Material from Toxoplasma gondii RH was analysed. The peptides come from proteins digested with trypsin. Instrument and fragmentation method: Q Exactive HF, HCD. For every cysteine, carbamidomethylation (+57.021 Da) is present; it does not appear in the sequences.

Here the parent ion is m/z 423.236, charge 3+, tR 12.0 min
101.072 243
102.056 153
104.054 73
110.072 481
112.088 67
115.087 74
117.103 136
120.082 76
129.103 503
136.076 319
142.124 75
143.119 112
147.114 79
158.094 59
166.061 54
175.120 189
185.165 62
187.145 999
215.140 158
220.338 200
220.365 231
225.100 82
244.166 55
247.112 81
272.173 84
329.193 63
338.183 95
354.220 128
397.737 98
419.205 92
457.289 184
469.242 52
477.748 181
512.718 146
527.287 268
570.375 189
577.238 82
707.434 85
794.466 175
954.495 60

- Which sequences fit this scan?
  1) TIVCSHLGRPK | confident

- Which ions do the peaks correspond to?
  110.072 = immonium H; 112.088 = immonium R-NH3; 129.103 = y1-H2O; 147.114 = y1; 187.145 = a2; 215.140 = b2; 225.100 = internal-SH; 244.166 = y2; 338.183 = internal-SHL; 354.220 = y6++; 397.737 = y7++; 457.289 = y4; 469.242 = y8-NH3++; 477.748 = y8++; 527.287 = y9++; 570.375 = y5; 707.434 = y6; 794.466 = y7; 954.495 = y8

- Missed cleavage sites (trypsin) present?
  Zero.

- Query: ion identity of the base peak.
  m/z: 187.145 | Ion: a2 | Description: the first 2 residues (TI), charge 1+, minus CO

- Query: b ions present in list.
  b2.

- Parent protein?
  Phosphoglycerate kinase (TGVEG_222020, V4ZCI3), residues 244 to 254 (shared; other genes: 1).